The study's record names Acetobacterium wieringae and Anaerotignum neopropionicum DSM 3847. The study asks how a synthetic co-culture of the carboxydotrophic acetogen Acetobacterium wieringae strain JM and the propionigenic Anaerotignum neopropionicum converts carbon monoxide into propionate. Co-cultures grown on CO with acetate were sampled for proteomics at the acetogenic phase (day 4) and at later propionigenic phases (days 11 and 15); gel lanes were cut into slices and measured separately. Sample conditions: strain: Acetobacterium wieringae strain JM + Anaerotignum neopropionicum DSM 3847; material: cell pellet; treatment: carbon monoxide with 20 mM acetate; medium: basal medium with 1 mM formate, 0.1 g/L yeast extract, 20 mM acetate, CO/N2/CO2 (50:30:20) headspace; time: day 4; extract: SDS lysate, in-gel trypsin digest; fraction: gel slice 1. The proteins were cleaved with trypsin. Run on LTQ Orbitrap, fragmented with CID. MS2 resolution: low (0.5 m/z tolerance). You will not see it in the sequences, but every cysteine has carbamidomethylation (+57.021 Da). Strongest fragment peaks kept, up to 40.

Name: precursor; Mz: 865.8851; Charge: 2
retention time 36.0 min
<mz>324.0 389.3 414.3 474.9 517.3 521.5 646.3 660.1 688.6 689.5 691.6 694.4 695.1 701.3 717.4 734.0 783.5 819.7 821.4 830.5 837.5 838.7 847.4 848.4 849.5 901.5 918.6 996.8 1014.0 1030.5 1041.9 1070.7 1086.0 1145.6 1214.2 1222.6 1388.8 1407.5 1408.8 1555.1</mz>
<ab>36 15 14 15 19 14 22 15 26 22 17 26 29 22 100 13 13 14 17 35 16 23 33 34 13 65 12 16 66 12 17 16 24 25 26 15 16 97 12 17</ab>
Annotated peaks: b2 (324.0), y3 (389.3), y4 (517.3), y5 (646.3), b5 (701.3), y6 (717.4), y7 (830.5), y8 (901.5), y9 (1030.5), y10 (1145.6), y12 (1407.5)
Likeliest peptide: YCFDDEAIAEQLEK
Assignment confidence: 99%
Calculated mass: 1729.7505 Da
Cleavages seen: 9 of 13
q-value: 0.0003
Protein: Glycine cleavage system aminomethyltransferase GcvT (gcvT, A0A5D0WLD7)
Organism: Acetobacterium wieringae
Order not fixed by the main ion series: Y1-C2, F3-D4, L12-K14